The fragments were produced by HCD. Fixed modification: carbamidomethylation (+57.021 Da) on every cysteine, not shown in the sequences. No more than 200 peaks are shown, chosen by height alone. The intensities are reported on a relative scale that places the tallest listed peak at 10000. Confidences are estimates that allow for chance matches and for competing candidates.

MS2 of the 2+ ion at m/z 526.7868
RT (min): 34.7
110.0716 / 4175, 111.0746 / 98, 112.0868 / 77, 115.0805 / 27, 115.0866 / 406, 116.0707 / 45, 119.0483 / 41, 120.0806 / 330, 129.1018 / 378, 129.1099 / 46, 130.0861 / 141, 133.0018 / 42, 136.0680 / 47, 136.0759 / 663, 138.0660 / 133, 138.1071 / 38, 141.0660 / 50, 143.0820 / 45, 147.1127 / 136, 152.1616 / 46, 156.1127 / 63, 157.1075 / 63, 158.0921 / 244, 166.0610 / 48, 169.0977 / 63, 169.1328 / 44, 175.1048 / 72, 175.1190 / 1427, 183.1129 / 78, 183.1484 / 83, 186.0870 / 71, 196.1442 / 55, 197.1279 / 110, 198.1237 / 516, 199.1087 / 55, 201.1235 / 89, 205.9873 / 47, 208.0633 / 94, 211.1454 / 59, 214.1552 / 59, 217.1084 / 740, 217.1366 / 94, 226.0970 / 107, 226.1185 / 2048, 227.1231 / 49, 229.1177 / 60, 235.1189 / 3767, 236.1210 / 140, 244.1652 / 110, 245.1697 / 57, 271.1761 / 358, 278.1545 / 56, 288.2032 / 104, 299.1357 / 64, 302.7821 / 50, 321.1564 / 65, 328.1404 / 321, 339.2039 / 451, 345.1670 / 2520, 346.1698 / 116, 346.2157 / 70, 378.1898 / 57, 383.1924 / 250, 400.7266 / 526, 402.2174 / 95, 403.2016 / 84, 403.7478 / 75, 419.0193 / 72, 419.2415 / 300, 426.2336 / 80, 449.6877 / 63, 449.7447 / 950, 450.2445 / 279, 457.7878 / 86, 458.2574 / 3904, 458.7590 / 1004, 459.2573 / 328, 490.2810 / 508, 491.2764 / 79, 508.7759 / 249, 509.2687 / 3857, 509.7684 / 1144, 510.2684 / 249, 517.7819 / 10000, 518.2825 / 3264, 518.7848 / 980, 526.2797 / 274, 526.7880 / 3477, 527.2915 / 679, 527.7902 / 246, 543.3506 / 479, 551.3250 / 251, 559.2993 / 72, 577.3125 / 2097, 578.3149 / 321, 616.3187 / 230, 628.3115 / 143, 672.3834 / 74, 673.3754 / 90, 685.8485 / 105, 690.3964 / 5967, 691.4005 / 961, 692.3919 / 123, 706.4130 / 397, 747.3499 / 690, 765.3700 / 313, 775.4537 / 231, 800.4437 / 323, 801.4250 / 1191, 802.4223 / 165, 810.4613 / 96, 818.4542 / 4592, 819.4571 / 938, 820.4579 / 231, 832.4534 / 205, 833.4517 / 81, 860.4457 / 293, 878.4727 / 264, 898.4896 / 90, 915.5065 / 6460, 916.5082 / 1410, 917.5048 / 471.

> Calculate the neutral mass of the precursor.
1051.559 Da, the result of (m/z minus 1.00728) times 2.

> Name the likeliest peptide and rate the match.
HPQLSAMIR
Confidence: almost certain

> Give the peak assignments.
110.0716 [imm H]; 111.0746 [imm H iso1]; 112.0868 [imm R-17]; 157.1075 [y1-18]; 158.0921 [y1-17]; 175.1190 [y1]; 183.1129 [internal-LS-18]; 198.1237 [internal-PQ-28]; 201.1235 [internal-LS]; 217.1084 [b2-18]; 226.1185 [internal-PQ]; 227.1231 [internal-PQ iso1]; 235.1189 [b2]; 236.1210 [b2 iso1]; 271.1761 [y2-17]; 288.2032 [y2]; 339.2039 [internal-PQL]; 345.1670 [b3-18]; 346.1698 [b3-18 iso1]; 383.1924 [b7(2+)]; 400.7266 [y7-18(2+)]; 402.2174 [y3-17]; 403.2016 [internal-LSAM]; 419.2415 [y3]; 426.2336 [internal-PQLS]; 449.7447 [y8-17(2+)]; 450.2445 [y8-17(2+) iso1]; 458.2574 [y8(2+)]; 458.7590 [y8(2+) iso1]; 459.2573 [y8(2+) iso2]; 490.2810 [y4]; 517.7819 [parent-18(2+)]; 518.2825 [parent-18(2+) iso1]; 518.7848 [parent-18(2+) iso2]; 526.7880 [parent(2+)]; 527.2915 [parent(2+) iso1]; 527.7902 [parent(2+) iso2]; 559.2993 [y5-18]; 577.3125 [y5]; 578.3149 [y5 iso1]; 616.3187 [b6-18]; 628.3115 [internal-PQLSAM]; 672.3834 [y6-18]; 673.3754 [y6-17]; 690.3964 [y6]; 691.4005 [y6 iso1]; 765.3700 [b7]; 800.4437 [y7-18]; 801.4250 [y7-17]; 802.4223 [y7-17 iso1]; 818.4542 [y7]; 819.4571 [y7 iso1]; 820.4579 [y7 iso2]; 860.4457 [b8-18]; 898.4896 [y8-17]; 915.5065 [y8]; 916.5082 [y8 iso1]; 917.5048 [y8 iso2]

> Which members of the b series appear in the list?
b2 and b7.

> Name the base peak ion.
Assignment for m/z 517.7819: parent-18(2+), i.e. the whole peptide after loss of water.

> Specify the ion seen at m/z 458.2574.
At m/z 458.2574 the ion is y8(2+), which denotes the last 8 residues (PQLSAMIR), charge 2+.

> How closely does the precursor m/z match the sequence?
Calculated m/z: 526.7871; error: -0.6 ppm.